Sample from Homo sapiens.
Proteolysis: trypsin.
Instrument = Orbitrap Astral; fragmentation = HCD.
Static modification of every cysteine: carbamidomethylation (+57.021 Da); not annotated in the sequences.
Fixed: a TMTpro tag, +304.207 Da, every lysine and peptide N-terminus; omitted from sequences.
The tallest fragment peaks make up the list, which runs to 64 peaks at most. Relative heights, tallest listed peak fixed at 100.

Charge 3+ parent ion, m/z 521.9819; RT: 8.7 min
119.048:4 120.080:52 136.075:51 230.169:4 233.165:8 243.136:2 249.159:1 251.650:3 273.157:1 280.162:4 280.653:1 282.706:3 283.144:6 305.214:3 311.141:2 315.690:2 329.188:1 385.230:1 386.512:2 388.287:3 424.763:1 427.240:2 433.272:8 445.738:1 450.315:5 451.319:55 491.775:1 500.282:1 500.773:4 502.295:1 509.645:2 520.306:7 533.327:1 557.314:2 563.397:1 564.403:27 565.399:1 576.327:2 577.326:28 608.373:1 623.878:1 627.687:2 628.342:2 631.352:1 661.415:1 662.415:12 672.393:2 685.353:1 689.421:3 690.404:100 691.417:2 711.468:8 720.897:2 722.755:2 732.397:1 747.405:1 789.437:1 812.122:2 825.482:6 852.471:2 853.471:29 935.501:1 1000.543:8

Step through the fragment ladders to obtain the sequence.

The precursor ion (m/z 521.9819, charge 3+) has a neutral mass of 1562.924 Da.

Start at 19.018 (water plus a proton) and follow the y series from the C-terminus:
y1 451.319: +432.301 = K(+304.21)
y2 564.403: +113.084 = L/I
y3 711.468: +147.065 = F
Whole peptide (MH+) minus the last y ion: 852.46 = an open gap

b-ion series, N-terminus onward, starting at 1.007 (a proton):
b1 433.272: +432.265 = Q with the terminal +304.21
b2 520.306: +87.034 = S
b3 577.326: +57.020 = G
b4 690.404: +113.078 = L/I
b5 853.471: +163.067 = Y
b6 1000.543: +147.072 = F
Gap from the last b ion to MH+ - H2O: 545.38 = a gap that could be K(+304.21) + L/I

Matched peptide: QSGLYFIK. Calculated mass: 1562.932 Da. The ladders do not distinguish L from I.

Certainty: high, 99%
Matched peaks: [(120.080, "immonium F"), (136.075, "immonium Y"), (282.706, "y2^2+"), (283.144, "int YF-CO"), (305.214, "cleaved tag"), (311.141, "int YF"), (433.272, "b1"), (451.319, "y1"), (502.295, "b2-H2O"), (520.306, "b2"), (564.403, "y2"), (577.326, "b3"), (662.415, "a4"), (672.393, "b4-H2O"), (690.404, "b4"), (711.468, "y3"), (825.482, "a5"), (853.471, "b5"), (1000.543, "b6")]